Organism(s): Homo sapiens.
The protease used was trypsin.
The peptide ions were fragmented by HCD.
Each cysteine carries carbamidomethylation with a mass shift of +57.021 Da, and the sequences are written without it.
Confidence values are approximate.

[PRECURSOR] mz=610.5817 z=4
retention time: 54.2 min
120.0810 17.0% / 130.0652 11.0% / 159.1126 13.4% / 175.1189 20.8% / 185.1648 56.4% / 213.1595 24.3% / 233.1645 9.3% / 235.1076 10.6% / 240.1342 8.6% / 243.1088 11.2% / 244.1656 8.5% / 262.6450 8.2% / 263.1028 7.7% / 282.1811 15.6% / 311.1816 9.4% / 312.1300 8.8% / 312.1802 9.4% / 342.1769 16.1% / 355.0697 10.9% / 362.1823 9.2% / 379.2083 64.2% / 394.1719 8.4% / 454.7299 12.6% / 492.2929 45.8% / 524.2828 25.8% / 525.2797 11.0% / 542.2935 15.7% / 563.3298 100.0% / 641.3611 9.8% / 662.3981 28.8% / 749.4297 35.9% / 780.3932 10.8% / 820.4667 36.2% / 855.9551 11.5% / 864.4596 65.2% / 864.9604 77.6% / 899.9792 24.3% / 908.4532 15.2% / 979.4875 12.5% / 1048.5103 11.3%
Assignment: IVGGQSVAPGRWPWQASVALGFR 99%
Modifications: none
Elemental formula: C113H171N33O28
Calculated monoisotopic mass: 2438.2971 Da
Share of listed intensity explained: 79%
Bond coverage: 12 of 22
From protein: Transmembrane protease serine 5 (TMPRSS5, Q9H3S3)
Protein positions: 218-240
Species: Homo sapiens
Order taken from the database: I1-V2, G3-S6, P9-G10, R11-Q15, G21-F22
Fragment assignments:
y5	563.33
y15^2+i	864.96
y15^2	864.46
y3	379.21
a2	185.16
y4	492.29
y8	820.47
y7	749.43
y6	662.40
b6-H2O	524.28
b2	213.16
y16^2	899.98
y1	175.12
immonium F	120.08
int VGGQ	342.18
b6	542.29
int GGQ	243.11
y13^3	525.28
int PGRWPW	780.39
b7	641.36
int PGR	311.18
y3-NH3	362.18